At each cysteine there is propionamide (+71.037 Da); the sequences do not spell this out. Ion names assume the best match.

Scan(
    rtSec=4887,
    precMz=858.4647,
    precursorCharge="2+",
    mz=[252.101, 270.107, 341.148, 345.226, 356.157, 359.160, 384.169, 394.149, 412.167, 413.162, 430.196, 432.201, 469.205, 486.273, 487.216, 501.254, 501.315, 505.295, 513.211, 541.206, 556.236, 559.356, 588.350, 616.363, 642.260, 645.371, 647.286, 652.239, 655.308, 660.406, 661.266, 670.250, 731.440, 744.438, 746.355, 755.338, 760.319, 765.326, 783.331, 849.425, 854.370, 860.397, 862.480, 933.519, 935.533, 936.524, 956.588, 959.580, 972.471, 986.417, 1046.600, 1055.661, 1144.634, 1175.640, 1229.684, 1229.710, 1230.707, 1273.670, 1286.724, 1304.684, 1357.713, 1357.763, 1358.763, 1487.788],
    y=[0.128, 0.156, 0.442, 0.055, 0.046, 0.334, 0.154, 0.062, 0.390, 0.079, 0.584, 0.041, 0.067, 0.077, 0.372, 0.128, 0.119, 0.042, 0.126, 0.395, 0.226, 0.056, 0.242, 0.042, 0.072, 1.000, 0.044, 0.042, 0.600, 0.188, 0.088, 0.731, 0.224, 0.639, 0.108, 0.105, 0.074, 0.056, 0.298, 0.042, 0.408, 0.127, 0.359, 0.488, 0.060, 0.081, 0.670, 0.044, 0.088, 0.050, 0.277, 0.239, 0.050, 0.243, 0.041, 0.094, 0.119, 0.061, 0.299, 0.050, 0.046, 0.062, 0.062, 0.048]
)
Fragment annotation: 270.107 b3-H2O; 341.148 b4-H2O; 345.226 y3; 359.160 b4; 430.196 b5; 469.205 b6-H2O; 486.273 internal-CVVI; 487.216 b6; 501.315 y5; 588.350 y6; 645.371 y7; 661.266 b7; 744.438 y8; 760.319 b8; 956.588 y10; 972.471 b10; 1055.661 y11; 1229.710 y12; 1230.707 y12 iso1; 1286.724 y13; 1357.763 y14; 1358.763 y14 iso1
Sequence: (+42.01)-ASSAAGCVVIVGSGVIGR
Est. probability: 99%
Modified residues: acetylation on the N-terminus
Theoretical neutral mass: 1714.9036 Da
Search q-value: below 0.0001
Protein match: Lambda-crystallin homolog (CRYL1, Q9Y2S2)
Order taken from the database: A1-A4, V9-I10, G14-V15, I16-R18

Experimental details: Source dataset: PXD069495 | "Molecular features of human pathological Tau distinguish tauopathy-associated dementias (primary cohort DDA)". Species sampled: Homo sapiens. Sample conditions: material: cerebral cortex; clinical group: Alzheimer disease; extract: sarkosyl-insoluble fraction. Enzyme: trypsin. Mass spectrometer: timsTOF Pro.